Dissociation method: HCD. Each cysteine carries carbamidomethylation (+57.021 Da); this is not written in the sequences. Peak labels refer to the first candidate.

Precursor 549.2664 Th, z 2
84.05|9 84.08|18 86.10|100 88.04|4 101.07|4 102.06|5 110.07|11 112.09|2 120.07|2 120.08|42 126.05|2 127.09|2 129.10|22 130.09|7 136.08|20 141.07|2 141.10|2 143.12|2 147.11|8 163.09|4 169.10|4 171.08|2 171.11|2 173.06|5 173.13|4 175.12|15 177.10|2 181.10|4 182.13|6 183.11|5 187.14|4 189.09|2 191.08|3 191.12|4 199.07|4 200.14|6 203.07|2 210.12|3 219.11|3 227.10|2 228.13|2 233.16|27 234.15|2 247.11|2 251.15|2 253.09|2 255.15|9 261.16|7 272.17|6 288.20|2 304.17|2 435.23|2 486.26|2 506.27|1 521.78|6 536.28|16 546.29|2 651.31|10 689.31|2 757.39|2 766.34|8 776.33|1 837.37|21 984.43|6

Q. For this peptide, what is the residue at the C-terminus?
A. R, arginine.

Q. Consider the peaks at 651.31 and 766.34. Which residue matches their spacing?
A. That is a gap of 115.03, so it matches aspartate (D) (residue mass 115.03).

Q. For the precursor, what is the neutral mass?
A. 1096.518 Da, from (m/z − 1.00728) × 2.

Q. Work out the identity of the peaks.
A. 175.12 y1 +R | 272.17 y2 +P | 435.23 y3 +Y | 536.28 y4 +T | 651.31 y5 +D | 766.34 y6 +D | 837.37 y7 +A | 984.43 y8 +F | 261.16 b2 +IF | 255.15 y2-NH3 | 233.16 a2 | 191.12 internal-FA-CO | 219.11 internal-FA | 86.10 immonium L/I | 88.04 immonium D | 112.09 immonium R-NH3 | 120.08 immonium F | 136.08 immonium Y

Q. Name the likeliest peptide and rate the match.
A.
1. IFADDTYPR 0.99

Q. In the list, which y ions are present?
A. y1, y2, y3, y4, y5, y6, y7 and y8.

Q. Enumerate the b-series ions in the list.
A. b2.